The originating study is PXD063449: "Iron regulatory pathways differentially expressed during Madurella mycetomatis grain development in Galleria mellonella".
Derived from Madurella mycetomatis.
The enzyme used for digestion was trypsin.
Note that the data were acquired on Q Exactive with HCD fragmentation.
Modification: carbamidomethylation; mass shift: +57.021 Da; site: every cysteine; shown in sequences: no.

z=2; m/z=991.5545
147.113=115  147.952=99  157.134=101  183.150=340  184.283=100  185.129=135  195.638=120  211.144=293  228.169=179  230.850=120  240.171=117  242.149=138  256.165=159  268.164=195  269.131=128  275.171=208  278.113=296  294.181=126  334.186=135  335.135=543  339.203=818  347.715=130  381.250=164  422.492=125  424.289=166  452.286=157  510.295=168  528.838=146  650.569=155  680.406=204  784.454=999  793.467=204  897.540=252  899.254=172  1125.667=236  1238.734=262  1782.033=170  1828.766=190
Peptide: YNGAPLQIIDLPGIIEGAK
ID confidence: 90%
Next best: none found
Mods: none; Formula: C91H148N22O27; Bonds covered: 7 of 18; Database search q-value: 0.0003; From protein: Ribosome-interacting GTPase 1 (MMYC01_207063, A0A175W042); Position in protein: 107-125; Neutral mass: 1981.094 Da; Stretches of unproven order: Y1-N2, A4-Q7, I8-D10, P12-E16, G17-A18
Interpreted peaks: 147.113 = y1; 268.164 = internal-LPG; 275.171 = y3; 278.113 = b2; 335.135 = b3; 339.203 = internal-PLQ; 381.250 = internal-LPGI; 452.286 = internal-PLQI; 510.295 = internal-PGIIE; 784.454 = y8; 897.540 = y9; 1238.734 = y12